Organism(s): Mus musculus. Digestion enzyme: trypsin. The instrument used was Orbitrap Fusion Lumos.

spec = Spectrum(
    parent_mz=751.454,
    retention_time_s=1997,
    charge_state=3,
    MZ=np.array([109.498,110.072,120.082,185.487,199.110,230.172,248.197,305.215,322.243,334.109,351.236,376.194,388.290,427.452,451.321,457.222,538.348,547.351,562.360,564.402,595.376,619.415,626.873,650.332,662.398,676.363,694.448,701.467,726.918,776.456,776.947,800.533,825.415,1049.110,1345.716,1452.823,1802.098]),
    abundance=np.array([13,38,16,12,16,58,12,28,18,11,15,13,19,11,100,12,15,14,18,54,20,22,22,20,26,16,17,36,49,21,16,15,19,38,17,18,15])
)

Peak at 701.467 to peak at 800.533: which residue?
The gap comes to 99.066. The residue that fits is valine (V), residue mass 99.068.

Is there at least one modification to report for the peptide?
Yes, the following: a TMTpro tag on the N-terminus, a TMTpro tag on K1 and a TMTpro tag on K12.

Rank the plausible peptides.
(+304.21)-K(+304.21)SLADEAEVHLK(+304.21)
Est. probability: 99%

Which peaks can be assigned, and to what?
imm(H) = 110.07, tag ion = 305.22, y3++ = 351.24, y1 = 451.32, b5++ = 562.36, y2 = 564.40, b6++ = 626.87, b7++ = 662.40, y3 = 701.47, b8++ = 726.92, b9++ = 776.46, y4 = 800.53, b8 = 1452.82